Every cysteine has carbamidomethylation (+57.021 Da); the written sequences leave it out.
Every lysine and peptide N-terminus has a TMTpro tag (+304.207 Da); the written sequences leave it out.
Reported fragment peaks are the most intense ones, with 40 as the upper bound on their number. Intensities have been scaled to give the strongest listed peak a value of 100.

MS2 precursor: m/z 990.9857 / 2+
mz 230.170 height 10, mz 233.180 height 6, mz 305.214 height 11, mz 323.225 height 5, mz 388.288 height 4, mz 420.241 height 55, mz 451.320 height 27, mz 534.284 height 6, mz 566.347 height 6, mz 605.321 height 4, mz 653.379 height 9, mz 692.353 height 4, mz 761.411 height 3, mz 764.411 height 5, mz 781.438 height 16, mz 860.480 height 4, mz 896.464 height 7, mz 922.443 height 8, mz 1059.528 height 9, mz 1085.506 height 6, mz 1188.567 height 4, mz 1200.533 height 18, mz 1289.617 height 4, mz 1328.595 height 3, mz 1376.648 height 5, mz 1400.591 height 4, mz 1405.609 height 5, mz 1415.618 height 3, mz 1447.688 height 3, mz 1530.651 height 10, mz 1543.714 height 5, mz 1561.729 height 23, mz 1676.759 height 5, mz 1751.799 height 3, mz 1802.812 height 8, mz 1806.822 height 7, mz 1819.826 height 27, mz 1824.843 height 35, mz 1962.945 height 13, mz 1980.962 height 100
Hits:
  N(+0.98)NASTEYDQSDK, secure
Calculated monoisotopic mass: 1979.9569 Da
Share of listed intensity explained: 72%
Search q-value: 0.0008
Observed mass: 1979.957 Da
Peak assignments: 451.320 -> y1 +K | 566.347 -> y2 +D | 653.379 -> y3 +S | 781.438 -> y4 +Q | 896.464 -> y5 +D | 1059.528 -> y6 +Y | 1188.567 -> y7 +E | 1289.617 -> y8 +T | 1376.648 -> y9 +S | 1447.688 -> y10 +A | 1561.729 -> y11 +N | 420.241 -> b1 +N(+0.98) | 534.284 -> b2 +N | 605.321 -> b3 +A | 692.353 -> b4 +S | 922.443 -> b6 +TE | 1085.506 -> b7 +Y | 1200.533 -> b8 +D | 1328.595 -> b9 +Q | 1415.618 -> b10 +S | 1530.651 -> b11 +D | 764.411 -> y4-NH3 | 1543.714 -> y11-H2O | 1980.962 -> p | 305.214 -> whole tag

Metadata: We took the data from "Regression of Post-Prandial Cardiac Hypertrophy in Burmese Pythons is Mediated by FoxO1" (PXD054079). Species of origin: Python bivittatus. The sample: material: heart ventricle tissue; mixed: pooled feeding timepoints (TMT multiplex). The proteins underwent trypsin digestion. The mass spectrometer used for acquisition was Q Exactive HF-X. The software merged each recognised isotope cluster into one peak at charge 1.